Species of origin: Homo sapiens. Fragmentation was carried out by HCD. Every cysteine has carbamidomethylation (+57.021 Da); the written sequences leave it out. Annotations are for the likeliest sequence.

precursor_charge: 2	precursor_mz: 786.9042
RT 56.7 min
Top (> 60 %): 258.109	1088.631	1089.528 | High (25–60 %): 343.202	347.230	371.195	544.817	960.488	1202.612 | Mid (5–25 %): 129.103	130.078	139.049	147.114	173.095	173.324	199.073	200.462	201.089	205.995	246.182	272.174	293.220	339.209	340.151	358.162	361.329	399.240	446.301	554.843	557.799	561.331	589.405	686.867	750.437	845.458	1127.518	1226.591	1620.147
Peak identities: {"b3": 258.109, "y9": 1089.528, "y10": 1202.612, "a4": 343.202, "b4": 371.195, "y8": 960.488, "y3": 347.230, "y1": 147.114, "b2": 201.089, "y7": 845.458, "y12 2+": 686.867, "b10": 1127.518, "b11": 1226.591, "y2": 246.182, "int(IED-H2O)": 340.151, "y4": 446.301, "int(IED)": 358.162, "y5": 561.331, "a2": 173.095, "y1-H2O": 129.103}
Possible sequences:
- AEGLIEDHFDVTVK (high)
Elemental formula: C70H109N17O24 | Calculated monoisotopic mass: 1571.7831 Da | From protein: Endoplasmic reticulum aminopeptidase 1 (ERAP1, Q9NZ08) | Taxon: Homo sapiens | Order not shown by the fragments: A1-E2, H8-F9